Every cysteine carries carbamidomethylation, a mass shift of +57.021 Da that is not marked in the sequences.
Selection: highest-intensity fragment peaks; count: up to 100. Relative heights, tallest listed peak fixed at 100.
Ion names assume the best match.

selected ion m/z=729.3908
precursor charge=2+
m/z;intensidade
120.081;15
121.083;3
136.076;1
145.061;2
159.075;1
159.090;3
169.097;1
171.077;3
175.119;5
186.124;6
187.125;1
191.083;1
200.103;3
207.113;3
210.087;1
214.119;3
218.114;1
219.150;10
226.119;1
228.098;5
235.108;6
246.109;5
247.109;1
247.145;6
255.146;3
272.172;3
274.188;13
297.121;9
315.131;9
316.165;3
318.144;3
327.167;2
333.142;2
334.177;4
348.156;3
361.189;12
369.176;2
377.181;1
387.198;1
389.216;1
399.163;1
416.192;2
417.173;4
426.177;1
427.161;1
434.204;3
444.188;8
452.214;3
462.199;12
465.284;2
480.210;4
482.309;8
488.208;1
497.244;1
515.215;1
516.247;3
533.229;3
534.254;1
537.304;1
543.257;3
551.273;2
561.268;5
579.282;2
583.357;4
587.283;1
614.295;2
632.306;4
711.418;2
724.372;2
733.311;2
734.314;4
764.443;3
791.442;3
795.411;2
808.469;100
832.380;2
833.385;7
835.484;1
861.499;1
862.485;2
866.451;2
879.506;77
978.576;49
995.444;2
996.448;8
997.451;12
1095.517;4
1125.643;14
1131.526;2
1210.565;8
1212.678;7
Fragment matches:
y1 +R: 175.12
y2 +P: 272.17
y4 +PL: 482.31
y5 +T: 583.36
y6 +Q: 711.42
y7 +P: 808.47
y8 +A: 879.51
y9 +V: 978.58
y10 +F: 1125.64
y11 +S: 1212.68
b2 +SG: 145.06
b3 +T: 246.11
b4 +S: 333.14
b5 +F: 480.21
b6 +V: 579.28
y2-NH3: 255.15
y4-NH3: 465.28
y7-NH3: 791.44
y8-H2O: 861.50
y8-NH3: 862.49
b3-H2O: 228.10
b4-H2O: 315.13
b5-H2O: 462.20
b6-H2O: 561.27
b7-H2O: 632.31
a3: 218.11
a5: 452.21
GT internal: 159.08
AP internal: 169.10
SF-CO internal: 207.11
FV-CO internal: 219.15
PQ internal: 226.12
SF internal: 235.11
FV internal: 247.15
SFV-H2O internal: 316.17
PQT internal: 327.17
SFV internal: 334.18
PQTPL internal: 537.30
F immonium: 120.08
F immonium isotope: 121.08
Assignment: SGTSFVAPQTPLPR
Certainty: 99%
Other possibilities: none found
PTMs: none
Molecular formula: C65H104N18O20
Monoisotopic mass: 1456.7674 Da
Mass error: -0.3 ppm
Explained intensity: 70%
Backbone bonds with an ion: 11 of 13
Species: Streptomyces rimosus
Observed mass: 1456.767 Da

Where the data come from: Taxonomy: Streptomyces rimosus subsp. rimosus. Sample conditions: material: cells. Peptides were produced with trypsin as the protease. Acquisition was done on Q Exactive HF. These are deconvoluted peaks, so an ion of higher charge, the precursor included, can appear at its 1+ m/z.